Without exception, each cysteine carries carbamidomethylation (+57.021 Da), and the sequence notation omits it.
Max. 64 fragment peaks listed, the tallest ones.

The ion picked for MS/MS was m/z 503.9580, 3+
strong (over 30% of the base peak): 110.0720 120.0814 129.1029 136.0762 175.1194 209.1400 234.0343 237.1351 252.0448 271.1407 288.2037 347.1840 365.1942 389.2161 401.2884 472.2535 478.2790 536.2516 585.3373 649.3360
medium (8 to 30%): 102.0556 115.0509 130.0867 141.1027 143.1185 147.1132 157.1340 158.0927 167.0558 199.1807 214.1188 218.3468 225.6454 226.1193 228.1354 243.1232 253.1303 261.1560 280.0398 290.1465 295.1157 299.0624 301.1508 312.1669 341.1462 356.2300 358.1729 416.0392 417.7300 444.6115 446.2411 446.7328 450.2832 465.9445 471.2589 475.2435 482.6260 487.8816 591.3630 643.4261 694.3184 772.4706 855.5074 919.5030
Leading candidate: HVQIIM(+15.99)EK(+114.04)LLR
Estimated confidence: firm
Modified residues: oxidation on M6 and a diglycine remnant of ubiquitin on K8
Theoretical neutral mass: 1508.8497 Da
Precursor mass error: +1.6 ppm
Matched intensity: 36%
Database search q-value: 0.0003
Protein: Dedicator of cytokinesis protein 1 (DOCK1, Q14185)
Residues: 902-912
Observed mass: 1508.852 Da
Ions assigned:
  175.1194 y(1)
  110.0720 imm(H)
  478.2790 b(4)
  237.1351 b(2)
  401.2884 y(3)
  209.1400 a(2)
  365.1942 b(3)
  347.1840 b(3)-H2O
  288.2037 y(2)
  591.3630 b(5)
  772.4706 y(5)
  643.4261 y(4)
  855.5074 y(6)-CH4SO
  482.6260 precursor-CH4SO^3+
  919.5030 y(6)
  450.2832 a(4)
  158.0927 y(1)-NH3
  102.0556 imm(E)

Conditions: The sample material stems from Homo sapiens. Sample conditions: strain: U2OS; material: cells; treatment: MG132 (proteasome inhibitor); dose: 10 µM; time: 4 h; medium: DMEM with 10% fetal bovine serum; extract: diGly (K-ε-GG) antibody enrichment; fraction: pool P2. The digestion used trypsin. MS/MS on Q Exactive, fragmentation by HCD.